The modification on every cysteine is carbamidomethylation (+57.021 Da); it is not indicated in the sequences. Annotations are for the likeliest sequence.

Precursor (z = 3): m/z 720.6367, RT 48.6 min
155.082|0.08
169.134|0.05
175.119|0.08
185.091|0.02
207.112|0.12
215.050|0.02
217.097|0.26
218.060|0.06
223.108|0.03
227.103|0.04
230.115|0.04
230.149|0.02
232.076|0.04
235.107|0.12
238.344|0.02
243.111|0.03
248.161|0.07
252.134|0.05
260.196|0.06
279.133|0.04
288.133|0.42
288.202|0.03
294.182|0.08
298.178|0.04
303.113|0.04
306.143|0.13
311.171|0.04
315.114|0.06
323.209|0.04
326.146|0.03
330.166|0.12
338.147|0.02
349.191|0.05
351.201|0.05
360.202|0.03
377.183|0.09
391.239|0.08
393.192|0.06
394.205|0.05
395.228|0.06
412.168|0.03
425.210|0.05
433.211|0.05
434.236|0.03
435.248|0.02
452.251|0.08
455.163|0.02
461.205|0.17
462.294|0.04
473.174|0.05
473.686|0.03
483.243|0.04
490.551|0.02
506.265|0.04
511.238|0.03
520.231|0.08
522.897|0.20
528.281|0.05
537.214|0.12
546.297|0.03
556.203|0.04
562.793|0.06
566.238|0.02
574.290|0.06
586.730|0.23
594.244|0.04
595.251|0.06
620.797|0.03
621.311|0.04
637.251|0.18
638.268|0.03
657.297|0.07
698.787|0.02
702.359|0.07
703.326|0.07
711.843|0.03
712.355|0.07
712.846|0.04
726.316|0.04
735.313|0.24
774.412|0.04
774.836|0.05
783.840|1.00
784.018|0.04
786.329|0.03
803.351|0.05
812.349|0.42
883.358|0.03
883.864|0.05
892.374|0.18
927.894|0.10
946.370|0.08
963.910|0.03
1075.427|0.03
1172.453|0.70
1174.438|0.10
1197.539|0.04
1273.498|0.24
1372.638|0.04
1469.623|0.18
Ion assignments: [(175.119, "y1"), (360.202, "y3"), (520.231, "y4"), (657.297, "y5"), (786.329, "y6"), (946.370, "y7"), (473.686, "y7++"), (1172.453, "y9"), (586.730, "y9++"), (1273.498, "y10"), (637.251, "y10++"), (1469.623, "y12"), (735.313, "y12++"), (783.840, "y13++"), (812.349, "y14++"), (892.374, "y15++"), (927.894, "y16++"), (235.107, "b2"), (306.143, "b3"), (377.183, "b4"), (537.214, "b5"), (594.244, "b6"), (726.316, "y12-H2O++"), (774.836, "y13-H2O++"), (803.351, "y14-H2O++"), (883.358, "y15-H2O++"), (883.864, "y15-NH3++"), (217.097, "b2-H2O"), (288.133, "b3-H2O"), (207.112, "a2"), (566.238, "a6"), (155.082, "internal GP"), (218.060, "internal CG"), (227.103, "internal PE"), (230.115, "internal SAA"), (232.076, "internal AC"), (252.134, "internal GPP"), (294.182, "internal PPV"), (298.178, "internal PVT"), (303.113, "internal AAC"), (315.114, "internal CGP"), (351.201, "internal GPPV"), (395.228, "internal PPVT"), (412.168, "internal CGPP")]
Best hit: FSAACGPPVTPECEHCGQR
Assignment confidence: high, 99%
Mods: only the fixed ones
Formula: C88H134N28O30S3
Precursor mass error: -4.6 ppm
Matched intensity: 69%
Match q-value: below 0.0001
Precursor neutral mass: 2158.888 Da
Order taken from the database: F1-S2, P8-V9, P11-E12, G17-Q18

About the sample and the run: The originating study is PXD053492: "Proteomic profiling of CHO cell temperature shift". The sample analysed here came from Cricetulus griseus. Proteins were digested with trypsin. The spectra come from Orbitrap Eclipse, and fragmentation was by HCD.